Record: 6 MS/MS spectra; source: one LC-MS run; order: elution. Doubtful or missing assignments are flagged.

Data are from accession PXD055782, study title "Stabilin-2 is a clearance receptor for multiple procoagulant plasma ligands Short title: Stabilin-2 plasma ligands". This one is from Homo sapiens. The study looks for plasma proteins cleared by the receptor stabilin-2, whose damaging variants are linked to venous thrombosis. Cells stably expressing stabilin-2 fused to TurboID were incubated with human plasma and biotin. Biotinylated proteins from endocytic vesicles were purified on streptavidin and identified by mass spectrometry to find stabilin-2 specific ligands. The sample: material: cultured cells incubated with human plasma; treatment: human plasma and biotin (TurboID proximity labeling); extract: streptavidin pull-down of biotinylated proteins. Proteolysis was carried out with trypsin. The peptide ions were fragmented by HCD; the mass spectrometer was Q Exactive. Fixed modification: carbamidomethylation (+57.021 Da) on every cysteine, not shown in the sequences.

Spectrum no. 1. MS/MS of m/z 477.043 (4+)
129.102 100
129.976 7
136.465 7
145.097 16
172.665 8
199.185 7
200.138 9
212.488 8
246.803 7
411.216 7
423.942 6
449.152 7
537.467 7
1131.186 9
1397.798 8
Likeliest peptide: KKDGALHVIGSLAEILLK
Probability correct: 0.60
Not ruled out: none
Peaks accounted for: 129.102 (b(2)++)

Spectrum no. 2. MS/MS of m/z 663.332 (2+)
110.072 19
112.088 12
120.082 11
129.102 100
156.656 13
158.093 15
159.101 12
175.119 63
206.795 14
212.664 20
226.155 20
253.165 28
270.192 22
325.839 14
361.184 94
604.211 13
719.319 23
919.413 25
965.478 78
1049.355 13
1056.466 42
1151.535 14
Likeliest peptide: LRHAESVGDGER
Probability correct: 0.90
Not ruled out: none
Explained intensity: 65%; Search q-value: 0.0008; Source protein: Alpha-2-macroglobulin receptor-associated protein (LRPAP1, P30533)
Peaks accounted for: 175.119 (y(1)), 361.184 (y(3)), 719.319 (y(7)), 919.413 (y(9)), 1056.466 (y(10)), 270.192 (b(2)), 965.478 (b(9)), 1151.535 (b(11)), 158.093 (y(1)-NH3), 253.165 (b(2)-NH3), 110.072 (H immonium), 112.088 (R-NH3 immonium)

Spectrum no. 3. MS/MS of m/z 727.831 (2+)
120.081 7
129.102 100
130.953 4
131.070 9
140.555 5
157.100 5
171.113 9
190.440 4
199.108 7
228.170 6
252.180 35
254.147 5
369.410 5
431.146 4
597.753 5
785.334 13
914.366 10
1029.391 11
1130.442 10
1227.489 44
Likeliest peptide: VKPTDEGTYECR
Probability correct: 0.90
Not ruled out: none
Explained intensity: 27%; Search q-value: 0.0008; Source protein: V-set and transmembrane domain-containing protein 2-like protein (VSTM2L, Q96N03)
Peaks accounted for: 914.366 (y(7)), 1029.391 (y(8)), 1130.442 (y(9)), 1227.489 (y(10)), 228.170 (b(2))

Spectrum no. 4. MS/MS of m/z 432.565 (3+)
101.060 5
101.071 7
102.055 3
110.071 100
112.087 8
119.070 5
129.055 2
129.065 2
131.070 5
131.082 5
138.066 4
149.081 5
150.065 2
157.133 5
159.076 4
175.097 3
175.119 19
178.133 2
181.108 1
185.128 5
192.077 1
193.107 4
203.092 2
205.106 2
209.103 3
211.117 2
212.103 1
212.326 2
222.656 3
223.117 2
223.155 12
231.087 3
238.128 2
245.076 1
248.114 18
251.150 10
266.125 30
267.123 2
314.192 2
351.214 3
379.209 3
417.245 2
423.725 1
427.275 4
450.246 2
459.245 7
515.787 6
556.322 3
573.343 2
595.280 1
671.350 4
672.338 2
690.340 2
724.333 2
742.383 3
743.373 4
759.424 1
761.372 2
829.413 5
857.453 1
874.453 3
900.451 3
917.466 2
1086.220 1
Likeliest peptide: GAHLASADELRR
Probability correct: 0.99
Not ruled out: none
Explained intensity: 78%; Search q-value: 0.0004; Source protein: Sushi domain-containing protein 5 (SUSD5, O60279)
Peaks accounted for: 175.119 (y(1)), 222.656 (y(3)++), 573.343 (y(4)), 423.725 (y(7)++), 459.245 (y(8)++), 515.787 (y(9)++), 129.065 (b(2)), 266.125 (b(3)), 379.209 (b(4)), 450.246 (b(5)), 314.192 (y(2)-NH3), 427.275 (y(3)-NH3), 556.322 (y(4)-NH3), 671.350 (y(5)-NH3), 742.383 (y(6)-NH3), 829.413 (y(7)-NH3), 900.451 (y(8)-NH3), 248.114 (b(3)-H2O), 101.071 (a(2)), 238.128 (a(3)), 351.214 (a(4)), 131.082 (int. AS-CO), 157.133 (int. LA-CO), 159.076 (int. AS), 181.108 (int. AH-CO), 185.128 (int. LA), 209.103 (int. AH), 223.155 (int. HL-CO), 245.076 (int. DE), 251.150 (int. HL), 102.055 (E immonium), 110.071 (H immonium), 112.087 (R-NH3 immonium)

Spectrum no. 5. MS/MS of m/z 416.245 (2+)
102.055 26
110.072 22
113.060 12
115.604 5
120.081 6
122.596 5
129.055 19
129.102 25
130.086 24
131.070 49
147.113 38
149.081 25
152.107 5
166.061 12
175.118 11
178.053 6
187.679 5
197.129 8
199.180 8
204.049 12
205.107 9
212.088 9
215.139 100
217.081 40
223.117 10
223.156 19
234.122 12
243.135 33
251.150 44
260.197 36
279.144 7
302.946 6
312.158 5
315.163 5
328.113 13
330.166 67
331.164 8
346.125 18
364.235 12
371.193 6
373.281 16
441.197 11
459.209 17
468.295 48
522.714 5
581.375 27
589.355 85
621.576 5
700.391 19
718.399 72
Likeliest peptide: LESELIK
Probability correct: 0.98
Not ruled out: none
Explained intensity: 59%; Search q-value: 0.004; Source protein: Prolyl 3-hydroxylase 2 (P3H2, Q8IVL5)
Peaks accounted for: 147.113 (y(1)), 260.197 (y(2)), 373.281 (y(3)), 589.355 (y(5)), 718.399 (y(6)), 243.135 (b(2)), 330.166 (b(3)), 459.209 (b(4)), 129.102 (y(1)-H2O), 130.086 (y(1)-NH3), 700.391 (y(6)-H2O), 312.158 (b(3)-H2O), 441.197 (b(4)-H2O), 215.139 (a(2)), 217.081 (int. ES), 328.113 (int. ESE-H2O), 346.125 (int. ESE), 102.055 (E immonium)

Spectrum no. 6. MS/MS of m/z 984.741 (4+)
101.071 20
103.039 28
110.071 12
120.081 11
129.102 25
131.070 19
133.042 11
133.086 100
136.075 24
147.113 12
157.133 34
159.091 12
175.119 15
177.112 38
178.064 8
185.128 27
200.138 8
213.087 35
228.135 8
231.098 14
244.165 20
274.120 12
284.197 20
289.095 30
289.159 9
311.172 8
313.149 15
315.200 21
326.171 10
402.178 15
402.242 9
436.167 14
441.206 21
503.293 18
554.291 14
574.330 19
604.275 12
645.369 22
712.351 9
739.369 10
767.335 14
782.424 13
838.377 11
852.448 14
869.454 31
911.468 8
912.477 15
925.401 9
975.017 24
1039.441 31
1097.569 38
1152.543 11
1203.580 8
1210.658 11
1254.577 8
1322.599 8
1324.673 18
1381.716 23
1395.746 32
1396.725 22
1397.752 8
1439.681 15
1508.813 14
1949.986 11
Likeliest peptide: KEM(ox)AQYASNITSVLCQFPSQQIANILDSHAATLNR
Probability correct: 0.99
Not ruled out: none
Explained intensity: 48%; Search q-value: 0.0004; Source protein: Acetyl-CoA carboxylase 1 (ACACA, Q13085)
Peaks accounted for: 175.119 (y(1)), 289.159 (y(2)), 402.242 (y(3)), 503.293 (y(4)), 574.330 (y(5)), 645.369 (y(6)), 782.424 (y(7)), 869.454 (y(8)), 1097.569 (y(10)), 1210.658 (y(11)), 1324.673 (y(12)), 1395.746 (y(13)), 1508.813 (y(14)), 975.017 (y(18)++), 604.275 (b(5)), 767.335 (b(6)), 838.377 (b(7)), 925.401 (b(8)), 1039.441 (b(9)), 1152.543 (b(10)), 1439.681 (b(13)), 852.448 (y(8)-NH3), 1322.599 (b(12)-H2O), 313.149 (int. PSQ), 402.178 (int. LCQ), 436.167 (int. CQF), 441.206 (int. PSQQ), 554.291 (int. PSQQI), 101.071 (Q immonium), 110.071 (H immonium), 120.081 (F immonium), 133.042 (C(cam) immonium), 136.075 (Y immonium)